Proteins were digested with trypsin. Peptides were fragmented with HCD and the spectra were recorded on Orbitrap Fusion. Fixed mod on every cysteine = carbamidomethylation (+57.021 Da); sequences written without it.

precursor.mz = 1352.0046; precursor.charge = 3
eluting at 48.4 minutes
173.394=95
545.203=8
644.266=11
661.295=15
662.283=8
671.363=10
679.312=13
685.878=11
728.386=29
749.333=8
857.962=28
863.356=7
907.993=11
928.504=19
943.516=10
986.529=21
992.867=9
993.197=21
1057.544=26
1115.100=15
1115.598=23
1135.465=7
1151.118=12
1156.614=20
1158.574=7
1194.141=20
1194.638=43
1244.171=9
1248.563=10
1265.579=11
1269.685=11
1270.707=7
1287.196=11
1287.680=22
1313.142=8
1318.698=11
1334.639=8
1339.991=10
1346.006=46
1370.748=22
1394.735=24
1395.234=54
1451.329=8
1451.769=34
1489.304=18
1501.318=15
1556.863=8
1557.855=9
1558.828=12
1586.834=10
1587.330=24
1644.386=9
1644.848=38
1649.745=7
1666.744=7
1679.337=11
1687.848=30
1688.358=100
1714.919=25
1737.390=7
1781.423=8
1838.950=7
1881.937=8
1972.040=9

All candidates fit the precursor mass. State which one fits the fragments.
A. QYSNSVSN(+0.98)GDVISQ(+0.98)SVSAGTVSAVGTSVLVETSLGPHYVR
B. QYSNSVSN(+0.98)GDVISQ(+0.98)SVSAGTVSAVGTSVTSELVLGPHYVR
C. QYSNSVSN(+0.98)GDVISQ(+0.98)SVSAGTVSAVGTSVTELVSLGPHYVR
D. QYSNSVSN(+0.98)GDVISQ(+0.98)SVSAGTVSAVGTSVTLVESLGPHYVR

The answer is D.

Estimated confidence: 0.98
Matched peaks: y5 = 671.363, y6 = 728.386, y8 = 928.504, y9 = 1057.544, y10 = 1156.614, y11 = 1269.685, y12 = 1370.748, y12++ = 685.878, y14 = 1556.863, y16 = 1714.919, y16++ = 857.962, y19 = 1972.040, y19++ = 986.529, y22++ = 1115.100, y24++ = 1194.141, y26++ = 1287.196, y28++ = 1395.234, y29++ = 1451.769, y30++ = 1501.318, y31++ = 1558.828, y32++ = 1587.330, y33++ = 1644.848, y34++ = 1688.358, y36++ = 1781.423, y38++ = 1881.937, b6 = 679.312, b12 = 1265.579, y34-H2O++ = 1679.337, b6-H2O = 661.295, b6-NH3 = 662.283, b8-H2O = 863.356, b11-NH3 = 1135.465, b16-H2O = 1649.745, prec-H2O+++ = 1346.006, y22++ iso1 = 1115.598, y24++ iso1 = 1194.638, y14 iso1 = 1557.855